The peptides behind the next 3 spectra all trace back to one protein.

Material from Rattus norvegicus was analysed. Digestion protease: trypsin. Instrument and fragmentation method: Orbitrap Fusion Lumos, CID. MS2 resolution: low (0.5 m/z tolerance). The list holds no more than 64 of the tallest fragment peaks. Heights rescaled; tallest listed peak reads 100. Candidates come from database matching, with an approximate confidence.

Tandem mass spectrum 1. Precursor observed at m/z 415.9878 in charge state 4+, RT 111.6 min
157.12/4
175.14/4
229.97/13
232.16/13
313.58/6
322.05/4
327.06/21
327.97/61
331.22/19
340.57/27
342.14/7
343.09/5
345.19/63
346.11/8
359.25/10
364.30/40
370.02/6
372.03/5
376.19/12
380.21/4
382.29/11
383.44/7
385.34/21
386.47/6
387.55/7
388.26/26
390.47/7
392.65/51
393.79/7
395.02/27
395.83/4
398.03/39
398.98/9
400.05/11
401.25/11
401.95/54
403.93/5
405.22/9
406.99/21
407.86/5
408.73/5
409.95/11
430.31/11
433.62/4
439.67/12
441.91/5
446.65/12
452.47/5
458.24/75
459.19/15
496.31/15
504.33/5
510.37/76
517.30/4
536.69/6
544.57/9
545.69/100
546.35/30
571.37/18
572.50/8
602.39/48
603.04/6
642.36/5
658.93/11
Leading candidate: [TMT6plex]-EGTHDIHALILGR - very high, 99%
Ion assignments: 545.69 b_8 2+ | 510.37 b_7 2+ | 458.24 y_4 | 345.19 y_3 | 327.97 b_4 2+ | 401.95 b_9 3+ | 602.39 b_9 2+ | 364.30 b_8 3+ | 388.26 a_2 | 385.34 b_5 2+ | 331.22 a_1 | 571.37 y_5 | 459.19 y_4 M+1 | 232.16 y_2 | 446.65 y_8 2+ | 658.93 b_10 2+ | 359.25 b_1 | 572.50 y_5 M+1 | 390.47 y_7 2+ | 642.36 y_6 | 504.33 y_9 2+ | 441.91 b_6 2+ | 157.12 y_1-H2O | 175.14 y_1 | 517.30 b_3

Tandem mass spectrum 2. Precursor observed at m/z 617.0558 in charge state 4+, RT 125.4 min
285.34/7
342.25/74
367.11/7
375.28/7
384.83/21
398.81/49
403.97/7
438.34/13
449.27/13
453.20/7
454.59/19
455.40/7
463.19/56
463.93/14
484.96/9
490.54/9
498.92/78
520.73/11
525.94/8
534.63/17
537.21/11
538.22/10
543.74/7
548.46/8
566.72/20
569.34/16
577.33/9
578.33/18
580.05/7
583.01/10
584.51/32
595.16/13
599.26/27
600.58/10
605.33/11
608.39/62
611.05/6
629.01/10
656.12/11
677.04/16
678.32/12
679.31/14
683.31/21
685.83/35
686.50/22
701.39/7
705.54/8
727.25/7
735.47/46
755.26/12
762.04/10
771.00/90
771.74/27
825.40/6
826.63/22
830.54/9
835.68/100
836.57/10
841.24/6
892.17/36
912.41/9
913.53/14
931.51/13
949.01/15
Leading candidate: [TMT6plex]-HAMNLEAVNTYEGTHDIHAL - very high, 99%
Ion assignments: 835.68 y_15 2+ | 771.00 y_14 2+ | 498.92 b_7 2+ | 342.25 b_4 2+ | 463.19 b_6 2+ | 398.81 b_5 2+ | 735.47 y_13 2+ | 892.17 y_16 2+ | 685.83 y_12 2+ | 683.31 b_4 | 578.33 y_10 2+ | 569.34 b_3 | 949.01 y_17 2+ | 595.16 y_16 3+ | 438.34 b_2 | 605.33 b_9 2+ | 656.12 b_10 2+ | 629.01 y_11 2+ | 830.54 b_13 2+ | 705.54 y_6 | 548.46 b_8 2+ | 367.11 b_1 | 453.20 y_4 | 403.97 y_7 2+

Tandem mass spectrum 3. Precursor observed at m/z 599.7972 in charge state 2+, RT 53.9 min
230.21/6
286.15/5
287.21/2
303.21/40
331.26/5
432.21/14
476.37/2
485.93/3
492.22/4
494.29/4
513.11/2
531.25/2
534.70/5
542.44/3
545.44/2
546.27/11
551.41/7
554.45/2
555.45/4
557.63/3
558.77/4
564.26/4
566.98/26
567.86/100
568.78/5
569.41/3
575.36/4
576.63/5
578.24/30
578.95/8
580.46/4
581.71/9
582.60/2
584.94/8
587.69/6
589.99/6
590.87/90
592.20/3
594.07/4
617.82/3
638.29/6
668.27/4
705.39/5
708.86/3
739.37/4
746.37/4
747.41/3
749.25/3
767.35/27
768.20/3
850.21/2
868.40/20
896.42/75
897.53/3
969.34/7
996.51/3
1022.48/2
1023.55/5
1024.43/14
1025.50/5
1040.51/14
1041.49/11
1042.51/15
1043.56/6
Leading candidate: [TMT6plex]-TYGSEEQR - very high, 99%
Ion assignments: 590.87 precursor-H2O 2+ | 896.42 b_6 | 303.21 y_2 or a_1 | 767.35 b_5 | 868.40 y_7 | 432.21 y_3 | 1024.43 b_7 | 551.41 b_3 | 638.29 b_4 | 331.26 b_1 | 286.15 y_2-NH3 | 705.39 y_6 | 1025.50 b_7 M+1 | 739.37 a_5 | 494.29 b_2 | 897.53 b_6 M+1 | 768.20 b_5 M+1 | 996.51 a_7 | 476.37 b_2-H2O

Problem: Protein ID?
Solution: Glutaryl-CoA dehydrogenase, mitochondrial (Gcdh, A6IY64).

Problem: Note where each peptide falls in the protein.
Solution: TYGSEEQR (163-170), HAMNLEAVNTYEGTHDIHAL (412-431), EGTHDIHALILGR (423-435).

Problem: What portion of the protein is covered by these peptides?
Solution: That is 32 of 447 residues, so 7%.